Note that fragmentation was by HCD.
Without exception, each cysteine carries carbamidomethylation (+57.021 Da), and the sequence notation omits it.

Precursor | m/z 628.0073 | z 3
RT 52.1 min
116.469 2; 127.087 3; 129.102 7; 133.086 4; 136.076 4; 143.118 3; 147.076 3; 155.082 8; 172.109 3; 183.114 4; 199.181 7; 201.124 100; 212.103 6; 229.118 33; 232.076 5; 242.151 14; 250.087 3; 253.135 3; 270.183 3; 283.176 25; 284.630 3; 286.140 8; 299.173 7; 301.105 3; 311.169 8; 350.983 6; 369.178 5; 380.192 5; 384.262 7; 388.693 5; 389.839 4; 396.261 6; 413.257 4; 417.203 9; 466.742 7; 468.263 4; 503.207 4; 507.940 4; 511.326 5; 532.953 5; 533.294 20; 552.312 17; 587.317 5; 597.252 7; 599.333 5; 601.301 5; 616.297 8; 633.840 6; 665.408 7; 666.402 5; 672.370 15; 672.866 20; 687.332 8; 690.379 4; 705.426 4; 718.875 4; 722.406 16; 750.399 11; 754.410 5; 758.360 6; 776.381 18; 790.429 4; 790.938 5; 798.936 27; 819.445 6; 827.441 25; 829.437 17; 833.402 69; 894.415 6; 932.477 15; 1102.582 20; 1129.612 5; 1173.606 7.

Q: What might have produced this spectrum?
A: DLGPGVGLAGLVGGGGHHLAAG - confident, 99%

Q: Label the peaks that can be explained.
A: 147.076 is y2 | 468.263 is y5 | 776.381 is y9 | 388.693 is y9^2 | 833.402 is y10 | 417.203 is y10^2 | 932.477 is y11 | 466.742 is y11^2 | 1102.582 is y13 | 1173.606 is y14 | 587.317 is y14^2 | 672.370 is y16^2 | 750.399 is y18^2 | 798.936 is y19^2 | 827.441 is y20^2 | 229.118 is b2 | 286.140 is b3 | 819.445 is b10-H2O | 201.124 is a2 | 127.087 is GP-CO internal | 155.082 is GP internal | 212.103 is GPG internal | 242.151 is GLA internal | 270.183 is VGL internal | 299.173 is GLAG internal | 311.169 is GPGV internal | 672.866 is y16^2 isotope

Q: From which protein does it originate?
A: Synaptotagmin-3 (SYT3, Q9BQG1), residues 99 to 120.

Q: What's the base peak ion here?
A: What appears at m/z 201.124 is a2, namely the first 2 residues (DL), charge 1+, minus CO.

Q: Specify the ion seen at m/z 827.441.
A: That peak, m/z 827.441, is y20^2: the last 20 residues (GPGVGLAGLVGGGGHHLAAG), charge 2+.

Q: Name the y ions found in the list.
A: y2, y5, y9, y10, y11, y13, y14, y16, y18, y19 and y20.